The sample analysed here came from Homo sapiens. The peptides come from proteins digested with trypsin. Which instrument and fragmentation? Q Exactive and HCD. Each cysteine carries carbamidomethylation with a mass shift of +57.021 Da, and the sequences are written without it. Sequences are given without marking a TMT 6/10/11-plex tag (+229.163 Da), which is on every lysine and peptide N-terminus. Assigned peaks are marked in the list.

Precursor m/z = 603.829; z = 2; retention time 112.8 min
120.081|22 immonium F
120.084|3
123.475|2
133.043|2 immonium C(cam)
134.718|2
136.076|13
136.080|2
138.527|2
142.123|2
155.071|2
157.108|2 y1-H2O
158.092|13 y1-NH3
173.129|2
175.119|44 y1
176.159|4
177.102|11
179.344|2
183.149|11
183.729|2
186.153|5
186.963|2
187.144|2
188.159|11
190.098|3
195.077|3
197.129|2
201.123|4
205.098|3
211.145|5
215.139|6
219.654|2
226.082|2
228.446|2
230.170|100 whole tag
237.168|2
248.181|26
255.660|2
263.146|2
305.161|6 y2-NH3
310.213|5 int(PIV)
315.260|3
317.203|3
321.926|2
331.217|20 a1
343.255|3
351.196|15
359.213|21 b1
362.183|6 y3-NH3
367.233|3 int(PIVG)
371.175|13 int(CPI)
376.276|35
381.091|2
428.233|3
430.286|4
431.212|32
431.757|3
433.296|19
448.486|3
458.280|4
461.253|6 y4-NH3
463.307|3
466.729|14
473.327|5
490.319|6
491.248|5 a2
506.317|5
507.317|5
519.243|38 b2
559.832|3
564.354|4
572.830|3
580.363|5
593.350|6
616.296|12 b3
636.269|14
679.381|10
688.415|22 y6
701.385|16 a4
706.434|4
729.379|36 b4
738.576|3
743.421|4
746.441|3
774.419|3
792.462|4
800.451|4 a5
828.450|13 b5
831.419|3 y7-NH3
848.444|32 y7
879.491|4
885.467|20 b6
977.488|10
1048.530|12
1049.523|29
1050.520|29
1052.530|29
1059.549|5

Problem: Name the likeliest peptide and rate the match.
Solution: ECPIVGFR
How sure: 99%

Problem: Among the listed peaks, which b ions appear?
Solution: b1, b2, b3, b4, b5 and b6.

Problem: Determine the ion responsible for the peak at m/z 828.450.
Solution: At m/z 828.450: b5, corresponding to the first 5 residues (ECPIV), charge 1+.

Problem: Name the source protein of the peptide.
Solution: Utrophin (UTRN, P46939), residues 3075 to 3082.

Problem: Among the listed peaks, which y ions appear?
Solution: y1, y6 and y7.